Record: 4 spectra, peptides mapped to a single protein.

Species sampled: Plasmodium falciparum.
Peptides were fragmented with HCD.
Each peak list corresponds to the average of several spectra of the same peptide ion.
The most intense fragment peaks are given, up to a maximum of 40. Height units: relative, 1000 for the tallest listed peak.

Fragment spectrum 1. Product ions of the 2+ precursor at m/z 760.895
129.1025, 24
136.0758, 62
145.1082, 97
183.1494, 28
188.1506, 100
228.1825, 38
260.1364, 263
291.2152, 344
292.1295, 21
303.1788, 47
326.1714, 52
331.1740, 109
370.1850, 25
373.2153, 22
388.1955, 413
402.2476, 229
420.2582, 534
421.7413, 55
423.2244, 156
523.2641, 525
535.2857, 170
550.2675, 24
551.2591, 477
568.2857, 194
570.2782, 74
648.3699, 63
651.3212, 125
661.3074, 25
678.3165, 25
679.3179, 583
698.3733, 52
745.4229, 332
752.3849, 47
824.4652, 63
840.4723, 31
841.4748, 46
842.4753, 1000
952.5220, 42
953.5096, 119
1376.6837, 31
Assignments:
842.4753  y6
679.3179  b5
420.2582  y2
523.2641  a4
551.2591  b4
388.1955  b3
291.2152  y1
745.4229  y5
260.1364  b1
402.2476  y2-H2O
535.2857  y3
423.2244  internal-PPLD
651.3212  a5
953.5096  y7-NH3
331.1740  b2
145.1082  intact tag
824.4652  y6-H2O
648.3699  y4
136.0758  immonium Y
421.7413  y6++
326.1714  internal-PLD
752.3849  parent-NH3++
303.1788  a2
952.5220  y7-H2O
370.1850  b3-H2O
661.3074  b5-H2O
373.2153  y5++
292.1295  internal-YQ
Possible sequences:
1. (+144.10)-DAGYQPPLDEK(+144.10) [99%]

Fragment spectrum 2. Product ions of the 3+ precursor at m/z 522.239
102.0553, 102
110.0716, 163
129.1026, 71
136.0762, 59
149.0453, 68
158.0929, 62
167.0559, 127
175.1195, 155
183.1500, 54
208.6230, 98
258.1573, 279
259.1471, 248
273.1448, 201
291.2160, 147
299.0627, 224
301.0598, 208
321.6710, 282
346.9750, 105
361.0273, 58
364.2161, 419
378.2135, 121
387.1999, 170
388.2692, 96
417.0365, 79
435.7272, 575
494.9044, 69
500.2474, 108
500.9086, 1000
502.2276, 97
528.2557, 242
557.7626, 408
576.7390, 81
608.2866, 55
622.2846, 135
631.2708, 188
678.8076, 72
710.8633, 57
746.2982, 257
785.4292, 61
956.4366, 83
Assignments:
500.9086  parent-CH4SO+++
435.7272  b6++
557.7626  b8++
321.6710  b4++
258.1573  y2-CH4SO
746.2982  y6-CH4SO
528.2557  b3-NH3
273.1448  b3++
631.2708  y5-CH4SO
387.1999  y3-CH4SO
175.1195  y1
622.2846  b9++
378.2135  b5++
500.2474  b7++
102.0553  immonium E
208.6230  b2++
502.2276  y4-CH4SO
956.4366  y8-CH4SO
158.0929  y1-NH3
Possible sequences:
1. (+144.10)-DREPIDEDEM(+15.99)R [99%]

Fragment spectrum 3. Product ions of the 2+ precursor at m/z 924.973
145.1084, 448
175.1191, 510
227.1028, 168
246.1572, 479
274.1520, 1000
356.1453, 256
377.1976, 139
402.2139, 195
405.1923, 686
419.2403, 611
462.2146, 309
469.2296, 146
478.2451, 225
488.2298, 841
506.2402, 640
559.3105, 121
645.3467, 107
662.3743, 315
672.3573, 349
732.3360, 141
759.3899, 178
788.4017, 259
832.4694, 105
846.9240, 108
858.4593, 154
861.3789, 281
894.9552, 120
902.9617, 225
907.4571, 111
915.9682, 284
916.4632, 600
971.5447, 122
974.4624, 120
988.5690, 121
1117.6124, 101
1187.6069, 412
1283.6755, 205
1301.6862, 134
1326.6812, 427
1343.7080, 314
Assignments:
274.1520  b1
488.2298  b3-H2O
405.1923  b2
506.2402  b3
419.2403  y3
916.4632  parent-NH3++
175.1191  y1
246.1572  a1
145.1084  intact tag
1326.6812  y11-NH3
672.3573  y11++
662.3743  y5
1343.7080  y11
915.9682  parent-H2O++
861.3789  b6
788.4017  y13++
356.1453  internal-PEE
478.2451  a3
402.2139  y3-NH3
759.3899  y6-NH3
227.1028  internal-PE
858.4593  y7-NH3
469.2296  internal-PEEI
732.3360  b5
377.1976  a2
971.5447  y8-NH3
988.5690  y8
559.3105  y9++
974.4624  b7
645.3467  y5-NH3
1117.6124  y9
Possible sequences:
1. (+144.10)-EMTPEEIVNSRPFR [99%]

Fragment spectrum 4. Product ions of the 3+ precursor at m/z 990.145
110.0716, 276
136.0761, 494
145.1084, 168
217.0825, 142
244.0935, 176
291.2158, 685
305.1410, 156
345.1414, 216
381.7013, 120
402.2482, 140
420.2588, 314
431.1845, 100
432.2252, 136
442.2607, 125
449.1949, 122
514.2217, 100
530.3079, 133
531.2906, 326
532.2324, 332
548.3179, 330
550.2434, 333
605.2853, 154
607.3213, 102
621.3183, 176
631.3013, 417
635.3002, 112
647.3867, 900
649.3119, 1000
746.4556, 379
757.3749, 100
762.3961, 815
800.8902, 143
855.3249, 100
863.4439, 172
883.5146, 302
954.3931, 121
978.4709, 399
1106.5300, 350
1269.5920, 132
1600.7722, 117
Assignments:
649.3119  b5
647.3867  y4
762.3961  b6
291.2158  y1
136.0761  immonium Y
631.3013  b5-H2O
978.4709  b8
746.4556  y5
1106.5300  b9
550.2434  b4
532.2324  b4-H2O
548.3179  y3
531.2906  y3-NH3
420.2588  y2
883.5146  y6
110.0716  immonium H
345.1414  internal-TDQ
621.3183  a5
244.0935  internal-DQ
863.4439  b7
145.1084  intact tag
305.1410  b1
800.8902  y13++
217.0825  internal-TD
402.2482  y2-H2O
530.3079  y3-H2O
1269.5920  b10
442.2607  y6++
449.1949  b3
1600.7722  y13
607.3213  y9++
431.1845  b3-H2O
757.3749  y12++
Possible sequences:
1. (+144.10)-C(+57.02)GSTVITDQYVSGQDNSEHVVQEK(+144.10) [99%]

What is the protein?
DNA/RNA-binding protein ALBA1 (ALBA1, Q8IAX8).

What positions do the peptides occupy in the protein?
DREPIDEDEMR (4-14), CGSTVITDQYVSGQDNSEHVVQEK (72-95), DAGYQPPLDEK (113-123), EMTPEEIVNSRPFR (127-140).

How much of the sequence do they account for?
They account for 60 of the protein's 248 residues (24%).